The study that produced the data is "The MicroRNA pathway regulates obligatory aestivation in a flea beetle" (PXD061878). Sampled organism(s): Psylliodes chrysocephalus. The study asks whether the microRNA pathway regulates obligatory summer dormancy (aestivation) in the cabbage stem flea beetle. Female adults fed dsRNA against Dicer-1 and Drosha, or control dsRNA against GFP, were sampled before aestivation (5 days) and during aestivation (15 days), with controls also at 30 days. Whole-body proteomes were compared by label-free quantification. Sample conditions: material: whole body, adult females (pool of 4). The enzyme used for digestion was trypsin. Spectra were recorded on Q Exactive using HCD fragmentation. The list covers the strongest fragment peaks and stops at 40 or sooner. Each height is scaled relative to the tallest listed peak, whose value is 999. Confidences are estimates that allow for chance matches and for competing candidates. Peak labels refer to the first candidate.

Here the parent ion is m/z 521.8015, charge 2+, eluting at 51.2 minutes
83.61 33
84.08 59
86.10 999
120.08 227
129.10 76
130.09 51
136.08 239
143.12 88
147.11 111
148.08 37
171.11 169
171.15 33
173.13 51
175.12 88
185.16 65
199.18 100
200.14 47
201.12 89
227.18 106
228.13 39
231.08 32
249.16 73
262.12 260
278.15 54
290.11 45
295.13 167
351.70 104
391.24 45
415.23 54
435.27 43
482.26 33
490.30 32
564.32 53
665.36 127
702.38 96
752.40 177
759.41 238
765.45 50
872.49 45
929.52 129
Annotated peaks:
- y1 +K, 147.11
- y2 +M, 278.15
- y3 +L, 391.24
- y4 +V, 490.30
- y6 +PD, 702.38
- y6^2, 351.70
- y7 +G, 759.41
- y8 +L, 872.49
- y9 +G, 929.52
- b2 +LG, 171.11
- b8, 765.45
- y1-H2O, 129.10
- y1-NH3, 130.09
- a2, 143.12
- int. GLG, 228.13
- immonium K-NH3, 84.08
- immonium L/I, 86.10
Likeliest peptide: LGLGPDVLMK (confident, 99%)
Modifications: none; Formula: C47H83N11O13S; Monoisotopic mass: 1041.5893 Da; Matched intensity: 52%; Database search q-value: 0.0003; Residues the ladder does not order: P5-D6